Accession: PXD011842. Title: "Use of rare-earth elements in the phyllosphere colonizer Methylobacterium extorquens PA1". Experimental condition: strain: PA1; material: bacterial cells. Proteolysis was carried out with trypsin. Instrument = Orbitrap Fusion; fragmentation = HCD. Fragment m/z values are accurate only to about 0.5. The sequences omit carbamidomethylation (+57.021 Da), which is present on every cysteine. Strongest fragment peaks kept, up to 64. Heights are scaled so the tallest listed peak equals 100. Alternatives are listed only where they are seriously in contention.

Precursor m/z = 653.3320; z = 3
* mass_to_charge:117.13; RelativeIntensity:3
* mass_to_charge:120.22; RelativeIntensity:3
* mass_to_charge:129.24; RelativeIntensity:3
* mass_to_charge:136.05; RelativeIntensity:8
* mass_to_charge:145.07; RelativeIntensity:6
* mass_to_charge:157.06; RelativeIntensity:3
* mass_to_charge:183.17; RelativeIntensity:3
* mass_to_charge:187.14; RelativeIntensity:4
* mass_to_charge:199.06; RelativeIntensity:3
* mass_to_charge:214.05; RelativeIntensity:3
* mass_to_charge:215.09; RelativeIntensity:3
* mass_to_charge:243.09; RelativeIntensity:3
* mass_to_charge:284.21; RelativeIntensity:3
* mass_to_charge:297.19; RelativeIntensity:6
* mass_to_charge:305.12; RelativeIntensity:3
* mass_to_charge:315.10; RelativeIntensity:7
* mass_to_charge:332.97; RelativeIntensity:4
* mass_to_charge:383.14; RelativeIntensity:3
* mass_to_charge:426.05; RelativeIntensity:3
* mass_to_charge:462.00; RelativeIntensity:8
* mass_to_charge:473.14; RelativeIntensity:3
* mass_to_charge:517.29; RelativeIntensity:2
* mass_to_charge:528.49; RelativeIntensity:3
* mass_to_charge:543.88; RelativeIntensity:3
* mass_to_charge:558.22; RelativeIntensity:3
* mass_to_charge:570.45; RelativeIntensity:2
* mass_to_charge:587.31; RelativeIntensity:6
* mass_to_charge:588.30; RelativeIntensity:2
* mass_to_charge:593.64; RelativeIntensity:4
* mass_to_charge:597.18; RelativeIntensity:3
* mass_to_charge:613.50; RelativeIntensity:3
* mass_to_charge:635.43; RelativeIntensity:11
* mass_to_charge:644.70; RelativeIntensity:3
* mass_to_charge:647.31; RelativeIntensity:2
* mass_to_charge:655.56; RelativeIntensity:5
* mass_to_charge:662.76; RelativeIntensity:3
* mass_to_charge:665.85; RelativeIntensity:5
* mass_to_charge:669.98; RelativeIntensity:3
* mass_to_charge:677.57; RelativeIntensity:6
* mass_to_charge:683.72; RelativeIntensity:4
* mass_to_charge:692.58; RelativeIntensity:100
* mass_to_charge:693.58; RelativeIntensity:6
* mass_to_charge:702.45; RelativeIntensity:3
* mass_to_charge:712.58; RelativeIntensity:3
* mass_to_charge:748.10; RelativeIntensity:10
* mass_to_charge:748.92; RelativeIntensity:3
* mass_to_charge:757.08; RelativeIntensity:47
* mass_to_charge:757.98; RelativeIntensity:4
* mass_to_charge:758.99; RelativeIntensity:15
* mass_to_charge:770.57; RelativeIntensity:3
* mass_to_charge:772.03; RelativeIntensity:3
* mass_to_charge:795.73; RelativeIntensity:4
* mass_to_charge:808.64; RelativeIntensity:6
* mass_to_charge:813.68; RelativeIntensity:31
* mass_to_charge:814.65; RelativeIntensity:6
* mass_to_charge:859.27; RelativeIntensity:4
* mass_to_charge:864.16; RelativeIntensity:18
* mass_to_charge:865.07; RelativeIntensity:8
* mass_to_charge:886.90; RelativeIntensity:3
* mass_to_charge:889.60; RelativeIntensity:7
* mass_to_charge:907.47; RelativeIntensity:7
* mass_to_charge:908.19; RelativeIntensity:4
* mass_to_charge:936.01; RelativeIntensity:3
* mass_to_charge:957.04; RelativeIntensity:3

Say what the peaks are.
692.58 y11++, 757.08 y12++, 813.68 y13++, 907.47 y15++, 936.01 y16++, 145.07 b2, 748.10 y12-H2O++, 315.10 b4-H2O, 864.16 y14++ or b15++, 120.22 imm F, 136.05 imm Y

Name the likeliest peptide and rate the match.
SGSTLEPNVFRDYFLGR
Posterior probability: 0.99